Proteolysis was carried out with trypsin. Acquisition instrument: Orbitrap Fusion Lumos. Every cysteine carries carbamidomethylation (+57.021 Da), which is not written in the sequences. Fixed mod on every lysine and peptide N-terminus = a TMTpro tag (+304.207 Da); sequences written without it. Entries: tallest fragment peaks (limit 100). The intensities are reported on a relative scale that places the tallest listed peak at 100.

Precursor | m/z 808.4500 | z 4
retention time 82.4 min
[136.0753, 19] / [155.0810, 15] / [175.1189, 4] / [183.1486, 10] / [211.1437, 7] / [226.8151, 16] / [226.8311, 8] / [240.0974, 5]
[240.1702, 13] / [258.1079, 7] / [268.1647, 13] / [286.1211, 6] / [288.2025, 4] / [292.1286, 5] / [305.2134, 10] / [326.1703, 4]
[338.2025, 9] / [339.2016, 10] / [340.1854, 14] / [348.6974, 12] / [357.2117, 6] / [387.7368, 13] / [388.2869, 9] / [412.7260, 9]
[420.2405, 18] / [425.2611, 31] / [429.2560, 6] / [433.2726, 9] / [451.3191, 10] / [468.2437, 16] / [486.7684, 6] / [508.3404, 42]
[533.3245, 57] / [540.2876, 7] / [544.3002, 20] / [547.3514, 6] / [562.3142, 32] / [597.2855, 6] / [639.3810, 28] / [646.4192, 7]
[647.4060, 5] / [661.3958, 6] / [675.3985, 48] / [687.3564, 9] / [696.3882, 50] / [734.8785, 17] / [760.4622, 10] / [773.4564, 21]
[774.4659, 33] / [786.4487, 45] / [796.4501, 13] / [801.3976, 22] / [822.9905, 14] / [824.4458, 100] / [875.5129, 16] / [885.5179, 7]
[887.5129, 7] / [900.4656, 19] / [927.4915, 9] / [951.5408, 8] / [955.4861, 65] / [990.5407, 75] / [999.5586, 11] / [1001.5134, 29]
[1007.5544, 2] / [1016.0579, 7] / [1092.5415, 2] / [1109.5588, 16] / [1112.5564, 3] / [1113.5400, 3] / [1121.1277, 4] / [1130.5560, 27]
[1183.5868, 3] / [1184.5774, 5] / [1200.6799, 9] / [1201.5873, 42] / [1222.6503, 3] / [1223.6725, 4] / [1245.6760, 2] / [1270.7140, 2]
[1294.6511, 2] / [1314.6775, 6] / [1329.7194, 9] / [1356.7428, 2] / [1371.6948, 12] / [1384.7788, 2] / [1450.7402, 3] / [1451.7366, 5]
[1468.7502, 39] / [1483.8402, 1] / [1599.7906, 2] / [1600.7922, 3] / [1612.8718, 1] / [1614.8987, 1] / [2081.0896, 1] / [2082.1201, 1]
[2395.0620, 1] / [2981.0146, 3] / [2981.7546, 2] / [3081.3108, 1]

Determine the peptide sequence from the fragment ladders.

The precursor m/z of 808.4500 at charge 4+ translates to a neutral mass of 3229.771 Da.

y series, read from the C-terminus, beginning at water plus a proton (19.018):
y1 451.3191: +432.3013 = K(+304.21)
y2 508.3404: +57.0213 = G
y3 639.3810: +131.0406 = M
y4 786.4487: +147.0677 = F
y5 885.5179: +99.0692 = V
y6 999.5586: +114.0407 = N
The whole peptide (MH+) lies 2231.22 above the last y ion, matching a gap, left open

b series (read from the N-terminus; start 1.007, a proton):
b1 433.2726: +432.2653 = Q with the terminal +304.21
b2 562.3142: +129.0416 = E
b3 675.3985: +113.0843 = L/I
b4 774.4659: +99.0674 = V
b5 875.5129: +101.0470 = T
b6 990.5407: +115.0278 = D
b8 1200.6799: +210.1392 = a gap that could be L/I + P
b9 1329.7194: +129.0395 = E

The complement of y 999.5586 lies 902.51 from b 1329.7194: a gap, left open

These steps get as far as QELVTD(210.1392 Da)E(902.51 Da)NVFMGK, leaving the gaps open. Leu and Ile weigh the same, so both are written L.

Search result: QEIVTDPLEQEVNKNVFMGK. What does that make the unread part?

210.1392: PL, 210.137 by calculation
902.51: QEVNK[+304.2071], 902.515 by calculation
The peptide's calculated mass is 3229.784 Da.

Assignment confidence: firm, 99%
Peak assignments:
305.2134	whole tag
326.1703	int(DPL)
340.1854	int(PLE)
433.2726	b1
451.3191	y1
468.2437	int(PLEQ)
508.3404	y2
544.3002	b2-H2O
562.3142	b2
597.2855	int(PLEQE)
639.3810	y3
646.4192	int(VNK)
647.4060	a3
661.3958	int(NKN)
675.3985	b3
760.4622	int(VNKN)
773.4564	y8²⁺
774.4659	b4
786.4487	y4
822.9905	y9²⁺
875.5129	b5
885.5179	y5
887.5129	y10²⁺
951.5408	y11²⁺
990.5407	b6
999.5586	y6
1007.5544	y12-NH3²⁺
1016.0579	y12²⁺
1121.1277	y14²⁺
1200.6799	b8
1329.7194	b9
Looks chimeric with: DIYQMPGIAETVNFDHIR (3+), giving y1 175.1189, y2 288.2025, y3 425.2611, b2 533.3245, y4 540.2876, y5 687.3564, b3 696.3882, y6 801.3976, b4 824.4458, y7 900.4656, b5 955.4861, y8 1001.5134, b7 1109.5588, y9 1130.5560, y10 1201.5873, b8 1222.6503, y11 1314.6775, y12 1371.6948, y13 1468.7502, y14 1599.7906